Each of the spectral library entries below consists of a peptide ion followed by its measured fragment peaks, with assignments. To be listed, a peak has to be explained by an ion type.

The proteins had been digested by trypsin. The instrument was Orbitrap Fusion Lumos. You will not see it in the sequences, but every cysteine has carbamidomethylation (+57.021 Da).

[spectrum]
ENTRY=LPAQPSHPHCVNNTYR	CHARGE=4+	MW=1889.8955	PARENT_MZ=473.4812
No.,Product m/z,INTENSITY,assignment
1,101.071,21,imm Q
2,110.071,100,imm H
3,136.075,16,imm Y
4,141.102,34,internal PA-CO
5,169.097,18,internal PA
6,175.118,28,y1
7,183.149,12,a2
8,225.098,25,internal SH
9,235.118,32,internal HP
10,297.155,49,internal PAQ
11,322.151,15,internal PSH
12,338.181,33,y2
13,439.229,29,y3
14,532.239,14,y8^2
15,553.270,39,y4
16,556.264,16,internal PSHPH
17,572.254,12,y9-NH3^2
18,580.771,21,y9^2
19,667.314,33,y5
20,766.377,13,y6
21,796.858,23,y13-NH3^2
22,926.414,18,y7
23,1143.506,16,y9-NH3
24,1481.667,69,y12
Confidence: 99%

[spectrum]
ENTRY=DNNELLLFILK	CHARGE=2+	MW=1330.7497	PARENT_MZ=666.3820
No.,Product m/z,INTENSITY,assignment
1,120.080,63,imm F
2,129.102,29,y1-H2O
3,130.086,25,y1-NH3
4,147.112,53,y1
5,212.067,26,b2-H2O
6,230.076,58,b2
7,260.196,46,y2
8,373.281,32,y3
9,374.242,45,internal LLF
10,456.136,19,b4-NH3
11,473.165,33,b4
12,487.329,23,internal LLLF
13,520.350,53,y4
14,633.437,37,y5
15,746.516,100,y6
16,859.601,62,y7
Confidence: 99%

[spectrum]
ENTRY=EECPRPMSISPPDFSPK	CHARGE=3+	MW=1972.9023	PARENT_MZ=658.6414
No.,Product m/z,INTENSITY,assignment
1,129.102,11,y1-H2O
2,133.043,14,imm C(cam)
3,147.112,13,y1
4,157.097,8,y3-H2O^2
5,231.097,9,a2
6,244.165,20,y2
7,401.114,8,b3-H2O
8,478.266,14,y4
9,544.240,13,internal PPDFS
10,654.267,8,b5-H2O
11,690.343,47,y6
12,769.395,8,y7-H2O
13,787.396,100,y7
14,874.427,29,y8
15,969.384,24,b8-H2O
16,987.402,13,b8
17,1169.507,13,b10-H2O
18,1555.793,26,y14
19,1715.823,19,y15
Confidence: 99%

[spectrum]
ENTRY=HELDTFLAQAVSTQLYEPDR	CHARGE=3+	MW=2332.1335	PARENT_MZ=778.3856
No.,Product m/z,INTENSITY,assignment
1,101.071,11,imm Q
2,110.071,4,imm H
3,120.080,12,imm F
4,136.075,6,imm Y
5,175.119,25,y1
6,200.102,20,internal AQ
7,230.113,8,internal TQ
8,267.108,8,b2
9,271.139,7,internal AQA
10,299.136,4,internal STQ-H2O
11,313.186,5,internal LAQ
12,317.144,4,internal STQ
13,363.165,4,b6-H2O^2
14,370.172,8,y3-NH3
15,372.173,4,b6^2
16,387.198,50,y3
17,495.219,6,b4
18,516.240,23,y4
19,578.254,6,b5-H2O
20,596.267,10,b5
21,679.302,48,y5
22,725.330,15,b6-H2O
23,743.336,69,b6
24,792.385,36,y6
25,856.418,100,b7
26,920.445,22,y7
27,927.457,83,b8
28,1021.487,17,y8
29,1055.513,29,b9
30,1108.525,83,y9
31,1126.551,70,b10
32,1207.598,31,y10
33,1225.614,9,b11
Confidence: 99%

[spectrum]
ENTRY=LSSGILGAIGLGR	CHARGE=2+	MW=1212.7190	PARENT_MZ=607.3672
No.,Product m/z,INTENSITY,assignment
1,173.128,7,a2
2,175.118,6,y1
3,183.112,4,b2-H2O
4,199.180,27,internal IL-CO
5,201.123,11,b2
6,227.175,9,internal IL
7,258.145,8,internal SGI
8,270.145,4,b3-H2O
9,317.182,9,a4
10,327.167,11,b4-H2O
11,345.176,15,b4
12,402.245,14,y4
13,430.267,11,a5
14,440.250,5,b5-H2O
15,458.258,8,b5
16,515.333,11,y5
17,586.367,10,y6
18,643.387,90,y7
19,756.471,100,y8
20,869.553,10,y9
21,926.577,19,y10
22,1013.609,28,y11
23,1100.636,16,y12
Confidence: 99%

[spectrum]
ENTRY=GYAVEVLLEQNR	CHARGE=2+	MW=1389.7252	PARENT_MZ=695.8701
No.,Product m/z,INTENSITY,assignment
1,136.075,15,imm Y
2,143.118,10,internal AV-CO
3,171.112,6,internal AV
4,175.118,7,y1
5,193.097,37,a2
6,201.123,4,internal VE-CO
7,221.092,46,b2
8,229.117,7,internal VE
9,272.135,4,y2-NH3
10,289.160,7,y2
11,292.129,65,b3
12,300.156,9,internal AVE
13,328.186,3,internal VEV
14,342.204,3,internal EVL
15,363.202,7,a4
16,391.198,6,b4
17,399.221,5,internal AVEV
18,400.190,5,y3-NH3
19,417.218,17,y3
20,492.245,4,a5
21,502.229,4,b5-H2O
22,520.237,8,b5
23,546.261,38,y4
24,591.309,3,a6
25,619.312,3,b6
26,642.320,3,y5-NH3
27,659.346,54,y5
28,772.430,75,y6
29,871.498,58,y7
30,982.529,7,y8-H2O
31,983.516,6,y8-NH3
32,1000.540,100,y8
33,1099.609,29,y9
34,1170.642,18,y10
Confidence: 99%